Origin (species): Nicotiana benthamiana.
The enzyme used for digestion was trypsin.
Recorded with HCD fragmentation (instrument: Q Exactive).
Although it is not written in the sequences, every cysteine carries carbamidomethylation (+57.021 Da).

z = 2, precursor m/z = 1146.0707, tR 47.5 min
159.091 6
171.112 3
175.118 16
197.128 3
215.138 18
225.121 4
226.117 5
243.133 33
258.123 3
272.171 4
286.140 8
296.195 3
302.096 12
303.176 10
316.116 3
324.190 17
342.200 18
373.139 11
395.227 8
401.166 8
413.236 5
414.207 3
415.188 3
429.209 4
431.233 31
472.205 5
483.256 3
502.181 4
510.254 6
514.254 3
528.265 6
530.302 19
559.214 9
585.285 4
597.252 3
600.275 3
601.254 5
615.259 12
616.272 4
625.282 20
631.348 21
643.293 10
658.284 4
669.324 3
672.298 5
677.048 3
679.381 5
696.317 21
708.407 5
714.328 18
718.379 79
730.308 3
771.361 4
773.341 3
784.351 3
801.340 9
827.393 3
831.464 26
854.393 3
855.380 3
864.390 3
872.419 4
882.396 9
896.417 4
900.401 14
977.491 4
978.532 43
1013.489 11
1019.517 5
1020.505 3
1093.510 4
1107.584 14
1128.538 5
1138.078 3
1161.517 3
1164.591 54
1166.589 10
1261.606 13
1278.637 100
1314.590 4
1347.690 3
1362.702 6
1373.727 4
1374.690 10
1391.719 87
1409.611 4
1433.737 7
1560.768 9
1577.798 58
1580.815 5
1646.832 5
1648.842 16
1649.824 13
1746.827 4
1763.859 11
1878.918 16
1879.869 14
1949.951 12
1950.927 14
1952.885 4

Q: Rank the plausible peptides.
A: ELVADDAWLNGEFISTVQQR
Posterior probability: 99%

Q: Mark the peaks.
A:
- 175.118: y1
- 303.176: y2
- 431.233: y3
- 530.302: y4
- 631.348: y5
- 718.379: y6
- 831.464: y7
- 978.532: y8
- 1107.584: y9
- 1164.591: y10
- 1278.637: y11
- 1391.719: y12
- 1577.798: y13
- 1648.842: y14
- 1763.859: y15
- 243.133: b2
- 342.200: b3
- 413.236: b4
- 528.265: b5
- 643.293: b6
- 714.328: b7
- 900.401: b8
- 1013.489: b9
- 414.207: y3-NH3
- 1261.606: y11-NH3
- 1374.690: y12-NH3
- 1560.768: y13-NH3
- 1746.827: y15-NH3
- 225.121: b2-H2O
- 324.190: b3-H2O
- 395.227: b4-H2O
- 510.254: b5-H2O
- 625.282: b6-H2O
- 696.317: b7-H2O
- 882.396: b8-H2O
- 215.138: a2
- 171.112: internal-VA
- 258.123: internal-AW
- 286.140: internal-VAD
- 302.096: internal-ADD
- 401.166: internal-VADD
- 159.091: immonium W

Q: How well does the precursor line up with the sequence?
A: Against the calculated m/z of 1146.0688, the error is +1.7 ppm.

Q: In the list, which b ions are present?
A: b2, b3, b4, b5, b6, b7, b8 and b9.